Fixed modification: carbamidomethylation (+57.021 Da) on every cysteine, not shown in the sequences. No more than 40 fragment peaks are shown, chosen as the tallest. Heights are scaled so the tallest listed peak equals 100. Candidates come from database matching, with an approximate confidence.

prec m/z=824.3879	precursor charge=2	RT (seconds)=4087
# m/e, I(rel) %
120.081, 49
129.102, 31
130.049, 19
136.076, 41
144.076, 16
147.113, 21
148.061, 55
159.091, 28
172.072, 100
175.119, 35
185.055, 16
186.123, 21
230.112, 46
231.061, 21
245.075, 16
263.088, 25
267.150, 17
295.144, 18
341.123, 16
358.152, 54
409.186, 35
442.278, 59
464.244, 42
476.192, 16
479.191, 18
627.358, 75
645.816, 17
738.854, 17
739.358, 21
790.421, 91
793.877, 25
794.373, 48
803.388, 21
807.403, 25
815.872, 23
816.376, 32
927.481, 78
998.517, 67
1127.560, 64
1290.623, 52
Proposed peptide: [Carbamyl]-QWYEAHYGQPLGR, very likely, 85%
Elemental formula: C75H102N22O21
Intensity explained: 64%
Bond coverage: 9 of 12
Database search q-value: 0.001
Peaks accounted for: y1 (175.119), y4 (442.278), y6 (627.358), y7 (790.421), y8 (927.481), y8++ (464.244), y9 (998.517), y10 (1127.560), y11 (1290.623), y11++ (645.816), y12++ (738.854), b1 (172.072), b2 (358.152), b2-NH3 (341.123), a1 (144.076), parent-NH3++ (815.872), int WYE (479.191), immonium Y (136.076), immonium W (159.091), y12++ isotope (739.358), parent-NH3++ isotope (816.376)

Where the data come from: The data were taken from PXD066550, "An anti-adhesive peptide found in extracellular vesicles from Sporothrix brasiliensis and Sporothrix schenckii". Sample from Sporothrix sp. Extracellular vesicles were isolated from two sporotrichosis agents, Sporothrix brasiliensis and Sporothrix schenckii, grown on solid medium, and their protein cargo was characterised by label-free proteomics to find shared and species-specific components. Three biological replicates per species were run, mostly in technical duplicate. The proteins had been digested by trypsin. The instrument was Orbitrap Exploris 480, and the fragmentation method was HCD.